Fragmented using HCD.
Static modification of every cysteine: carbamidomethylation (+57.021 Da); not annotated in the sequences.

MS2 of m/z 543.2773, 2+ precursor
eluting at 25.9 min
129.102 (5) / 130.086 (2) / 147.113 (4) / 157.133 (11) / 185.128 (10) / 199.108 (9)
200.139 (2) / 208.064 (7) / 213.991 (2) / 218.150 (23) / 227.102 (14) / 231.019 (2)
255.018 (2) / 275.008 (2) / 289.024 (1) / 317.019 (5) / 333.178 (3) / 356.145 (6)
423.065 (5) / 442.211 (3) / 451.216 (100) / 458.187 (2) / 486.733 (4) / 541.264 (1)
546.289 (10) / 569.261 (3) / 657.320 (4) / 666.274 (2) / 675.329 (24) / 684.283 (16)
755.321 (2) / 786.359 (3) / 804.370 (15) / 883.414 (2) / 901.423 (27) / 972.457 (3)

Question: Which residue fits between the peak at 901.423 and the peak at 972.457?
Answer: It works out to 71.034, which fits alanine (A) (residue mass 71.037).

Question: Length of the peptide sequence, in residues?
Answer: A total of 11 residues.

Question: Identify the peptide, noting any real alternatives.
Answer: IAPEEGGVDAK [0.99]

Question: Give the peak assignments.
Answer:
y1-H2O: 129.102
y1-NH3: 130.086
y1: 147.113
a2: 157.133
b2: 185.128
internal-PE-CO: 199.108
y2-H2O: 200.139
y2: 218.150
internal-PE: 227.102
y3: 333.178
internal-PEE: 356.145
y9-H2O²⁺: 442.211
y9²⁺: 451.216
y10²⁺: 486.733
y6: 546.289
y7-H2O: 657.320
y7: 675.329
y8-H2O: 786.359
y8: 804.370
y9-H2O: 883.414
y9: 901.423
y10: 972.457

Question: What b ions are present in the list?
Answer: b2.

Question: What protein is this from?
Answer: Zinc finger C3HC-type protein 1 (ZC3HC1, Q86WB0), residues 40 to 50.

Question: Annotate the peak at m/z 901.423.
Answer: The peak at m/z 901.423 is assigned to y9, which represents the last 9 residues (PEEGGVDAK), charge 1+.